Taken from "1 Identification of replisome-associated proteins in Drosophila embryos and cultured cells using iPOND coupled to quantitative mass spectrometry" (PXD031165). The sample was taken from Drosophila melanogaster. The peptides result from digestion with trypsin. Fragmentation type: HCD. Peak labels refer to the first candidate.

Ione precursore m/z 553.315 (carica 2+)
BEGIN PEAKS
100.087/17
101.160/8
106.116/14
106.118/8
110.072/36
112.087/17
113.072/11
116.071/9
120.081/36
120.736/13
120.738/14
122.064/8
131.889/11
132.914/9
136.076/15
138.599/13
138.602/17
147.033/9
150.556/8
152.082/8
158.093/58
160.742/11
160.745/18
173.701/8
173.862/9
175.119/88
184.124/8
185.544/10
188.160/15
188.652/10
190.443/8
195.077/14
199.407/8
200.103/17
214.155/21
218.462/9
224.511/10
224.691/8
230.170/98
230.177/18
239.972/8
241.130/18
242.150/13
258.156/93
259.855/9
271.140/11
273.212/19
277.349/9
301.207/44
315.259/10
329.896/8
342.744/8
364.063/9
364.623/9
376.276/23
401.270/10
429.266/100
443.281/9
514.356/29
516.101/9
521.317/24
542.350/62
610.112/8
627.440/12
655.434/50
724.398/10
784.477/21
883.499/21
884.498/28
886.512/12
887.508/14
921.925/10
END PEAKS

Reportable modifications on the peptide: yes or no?
Yes, specifically a TMT 6/10/11-plex tag on the N-terminus and oxidation on M6.

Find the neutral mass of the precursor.
The value is 1104.615 Da, the product of (m/z − 1.00728) and 2.

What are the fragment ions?
y1+ (175.119) | b1+ (301.207) | b3+ (542.350) | b4+ (655.434) | b5+ (784.477) | y1-NH3+ (158.093) | y2-CH4SO+ (258.156) | a1+ (273.212) | a3+ (514.356) | a4+ (627.440) | prec-CH4SO++ (521.317) | R-NH3 immonium (112.087) | tag ion (230.170)

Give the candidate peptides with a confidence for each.
[TMT6plex]-ALQLEM[Oxidation]R
Estimated probability: 0.95
Close rivals: -

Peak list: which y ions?
y1.